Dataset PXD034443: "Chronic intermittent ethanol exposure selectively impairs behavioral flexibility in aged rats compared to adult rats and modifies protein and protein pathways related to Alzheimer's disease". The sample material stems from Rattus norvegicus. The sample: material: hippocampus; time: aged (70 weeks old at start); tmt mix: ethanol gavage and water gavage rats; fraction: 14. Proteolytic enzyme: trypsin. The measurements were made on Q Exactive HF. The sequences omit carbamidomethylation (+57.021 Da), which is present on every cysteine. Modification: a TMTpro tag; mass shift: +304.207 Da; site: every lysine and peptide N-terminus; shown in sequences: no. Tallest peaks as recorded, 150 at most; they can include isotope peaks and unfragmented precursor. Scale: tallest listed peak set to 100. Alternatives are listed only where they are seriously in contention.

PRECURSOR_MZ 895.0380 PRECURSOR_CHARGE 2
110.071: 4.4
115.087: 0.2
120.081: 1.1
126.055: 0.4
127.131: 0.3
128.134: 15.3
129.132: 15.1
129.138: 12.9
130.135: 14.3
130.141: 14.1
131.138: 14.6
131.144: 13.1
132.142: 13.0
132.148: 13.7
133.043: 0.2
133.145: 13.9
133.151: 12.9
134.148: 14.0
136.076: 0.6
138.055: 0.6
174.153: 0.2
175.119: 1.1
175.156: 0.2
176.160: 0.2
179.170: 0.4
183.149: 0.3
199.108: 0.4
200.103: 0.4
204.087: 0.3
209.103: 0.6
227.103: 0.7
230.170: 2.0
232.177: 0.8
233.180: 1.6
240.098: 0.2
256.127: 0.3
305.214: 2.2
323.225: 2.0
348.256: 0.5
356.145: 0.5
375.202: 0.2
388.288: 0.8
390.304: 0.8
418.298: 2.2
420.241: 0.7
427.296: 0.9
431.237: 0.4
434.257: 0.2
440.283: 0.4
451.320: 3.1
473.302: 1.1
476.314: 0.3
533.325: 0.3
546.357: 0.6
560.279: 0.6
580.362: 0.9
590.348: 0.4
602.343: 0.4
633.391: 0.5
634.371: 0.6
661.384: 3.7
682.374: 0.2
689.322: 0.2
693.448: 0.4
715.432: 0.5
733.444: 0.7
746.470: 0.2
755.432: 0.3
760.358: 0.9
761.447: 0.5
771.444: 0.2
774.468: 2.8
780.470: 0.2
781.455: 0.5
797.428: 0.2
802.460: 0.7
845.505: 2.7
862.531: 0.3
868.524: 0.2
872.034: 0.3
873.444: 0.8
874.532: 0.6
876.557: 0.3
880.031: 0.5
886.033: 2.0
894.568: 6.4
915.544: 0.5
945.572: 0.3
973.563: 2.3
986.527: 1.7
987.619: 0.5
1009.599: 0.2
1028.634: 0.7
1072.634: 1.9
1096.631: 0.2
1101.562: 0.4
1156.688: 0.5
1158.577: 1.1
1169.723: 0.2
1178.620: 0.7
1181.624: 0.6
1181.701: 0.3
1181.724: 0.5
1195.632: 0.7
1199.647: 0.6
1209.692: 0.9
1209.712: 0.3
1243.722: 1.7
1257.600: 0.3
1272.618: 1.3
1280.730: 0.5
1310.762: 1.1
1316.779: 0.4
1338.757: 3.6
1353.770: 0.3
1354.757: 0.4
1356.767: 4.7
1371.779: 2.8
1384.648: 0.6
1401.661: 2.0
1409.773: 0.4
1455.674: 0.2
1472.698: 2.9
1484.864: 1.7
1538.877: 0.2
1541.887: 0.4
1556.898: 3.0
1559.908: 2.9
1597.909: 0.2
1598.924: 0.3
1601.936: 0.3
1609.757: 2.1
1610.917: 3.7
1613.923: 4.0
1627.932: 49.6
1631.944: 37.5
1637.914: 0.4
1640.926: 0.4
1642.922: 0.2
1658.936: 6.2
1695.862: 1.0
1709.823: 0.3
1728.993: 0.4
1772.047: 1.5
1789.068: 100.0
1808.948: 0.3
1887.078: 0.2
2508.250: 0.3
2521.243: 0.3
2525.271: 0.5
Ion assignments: 1789.068 -> parent | 128.134 -> reporter ion | 129.132 -> reporter ion | 131.138 -> reporter ion | 130.135 -> reporter ion | 130.141 -> reporter ion | 134.148 -> reporter ion | 133.145 -> reporter ion | 132.148 -> reporter ion | 131.144 -> reporter ion | 132.142 -> reporter ion | 129.138 -> reporter ion | 133.151 -> reporter ion | 1338.757 -> b(9) | 451.320 -> y(1) | 1371.779 -> y(9) | 418.298 -> b(1) | 305.214 -> whole tag | 886.033 -> parent-H2O 2+ | 1243.722 -> y(8) | 1310.762 -> a(9) | 390.304 -> a(1) | 802.460 -> y(4) | 1028.634 -> y(6) | 546.357 -> b(2) | 874.532 -> b(5) | 1156.688 -> y(7) | 761.447 -> b(4) | 915.544 -> y(5) | 987.619 -> b(6) | 633.391 -> b(3) | 715.432 -> y(3) | 602.343 -> y(2) | 1354.757 -> y(9)-NH3 | 127.131 -> reporter ion | 1353.770 -> y(9)-H2O | 1169.723 -> b(8)-H2O
Peptide: LQSQLLSIEK with a sodium ion in place of a proton (+21.982 Da) (unlocalised)
Probability correct: 25%
Alternative assignments: LQSQLLSLEK + a sodium ion in place of a proton (+21.982 Da) (site open), probability 10%; LAGDMKNK, probability 5%
Observed mass: 1788.061 Da